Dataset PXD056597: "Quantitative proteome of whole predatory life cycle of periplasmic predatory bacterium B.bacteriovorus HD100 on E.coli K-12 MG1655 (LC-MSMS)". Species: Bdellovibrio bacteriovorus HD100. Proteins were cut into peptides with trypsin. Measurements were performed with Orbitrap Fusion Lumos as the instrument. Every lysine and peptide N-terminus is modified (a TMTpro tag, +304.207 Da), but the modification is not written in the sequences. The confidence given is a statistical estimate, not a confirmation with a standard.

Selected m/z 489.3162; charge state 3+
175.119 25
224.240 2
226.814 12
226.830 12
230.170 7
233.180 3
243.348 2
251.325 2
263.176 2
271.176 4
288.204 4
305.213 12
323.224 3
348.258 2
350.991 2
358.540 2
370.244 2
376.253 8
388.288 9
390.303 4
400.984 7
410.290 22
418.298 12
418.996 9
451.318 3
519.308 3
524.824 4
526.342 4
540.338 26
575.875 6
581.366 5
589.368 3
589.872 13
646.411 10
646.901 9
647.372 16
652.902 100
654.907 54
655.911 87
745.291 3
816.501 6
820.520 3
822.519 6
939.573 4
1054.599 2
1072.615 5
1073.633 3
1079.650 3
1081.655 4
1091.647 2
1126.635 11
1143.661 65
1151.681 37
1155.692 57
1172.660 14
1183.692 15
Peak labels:
| m/z | ion |
|---|---|
| 175.119 | y1 |
| 288.204 | y2 |
| 410.290 | y4(2+) |
| 524.824 | y6(2+) |
| 418.298 | b1 |
| 647.372 | b3 |
| 540.338 | b4(2+) |
| 589.872 | b5(2+) |
| 646.411 | b6(2+) |
| 271.176 | y2-NH3 |
| 370.244 | y3-NH3 |
| 390.303 | a1 |
| 305.213 | whole tag |
Best match: INDKVLR
Chance of being right: 98%
Runners-up: none close
Modifications: only the fixed ones; Chemical formula: C53[13C]14H118N14[15N]4O17; Precursor mass error: -0.4 ppm; Matched intensity: 21%; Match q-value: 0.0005; Source protein: Small ribosomal subunit protein bS6 (rpsF, Q6MRP3); Position in protein: 87-93; Protein's organism: Bdellovibrio bacteriovorus; Measured neutral mass: 1464.927 Da